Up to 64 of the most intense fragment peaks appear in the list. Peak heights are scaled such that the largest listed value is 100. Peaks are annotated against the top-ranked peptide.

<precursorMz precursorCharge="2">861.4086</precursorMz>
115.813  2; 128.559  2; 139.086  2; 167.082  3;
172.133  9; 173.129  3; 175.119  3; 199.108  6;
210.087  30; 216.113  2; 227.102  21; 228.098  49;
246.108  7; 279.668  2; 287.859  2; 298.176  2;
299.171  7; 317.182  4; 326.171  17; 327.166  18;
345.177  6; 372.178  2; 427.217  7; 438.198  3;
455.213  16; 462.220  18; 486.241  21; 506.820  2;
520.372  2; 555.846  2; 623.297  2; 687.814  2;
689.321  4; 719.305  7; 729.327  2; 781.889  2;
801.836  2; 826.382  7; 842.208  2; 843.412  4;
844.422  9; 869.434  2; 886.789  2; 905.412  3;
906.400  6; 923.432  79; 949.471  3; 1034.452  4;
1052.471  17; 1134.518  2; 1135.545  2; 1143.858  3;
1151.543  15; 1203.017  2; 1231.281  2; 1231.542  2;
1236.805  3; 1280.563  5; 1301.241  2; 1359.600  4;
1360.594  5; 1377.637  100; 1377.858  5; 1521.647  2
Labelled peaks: 1377.637 y(12), 923.432 y(8), 228.098 b(2)-H2O, 227.102 internal-PE, 486.241 y(4), 327.166 b(3)-H2O, 462.220 y(8)^2, 1052.471 y(9), 326.171 internal-VPE, 455.213 internal-PEVE, 1151.543 y(10), 826.382 y(7), 246.108 b(2), 427.217 internal-TVPE, 345.177 b(3), 199.108 internal-PE-CO, 906.400 y(8)-NH3, 317.182 a(3), 689.321 y(12)^2, 438.198 internal-PPQD, 905.412 y(8)-H2O, 175.119 y(1), 1134.518 y(10)-NH3, 298.176 internal-TVP, 729.327 y(6)
Match: [Carbamyl]-TTVPEVEPPQDSHSR (0.99)
Modifications: carbamylation on the N-terminus; Molecular formula: C71H112N22O28; Mass error: +0.6 ppm; Share of listed intensity explained: 75%; Bond coverage: 9 of 14; Protein: Peripherin (PRPH, P41219); Position in protein: 421-435; Observed mass: 1720.803 Da; Residues whose order the peaks leave open: T1-T2, P4-E5, Q10-D11, S12-S14

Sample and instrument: In terms of species, the sample is from Homo sapiens. Experimental condition: clinical group: histologically normal; time: adult; material: spinal cord; extract: basic reversed-phase peptide fractionation; method: basic reversed-phase fractionation, LTQ Orbitrap Elite; fraction: 16. Proteins were cut into peptides with trypsin. The fragments were produced by HCD.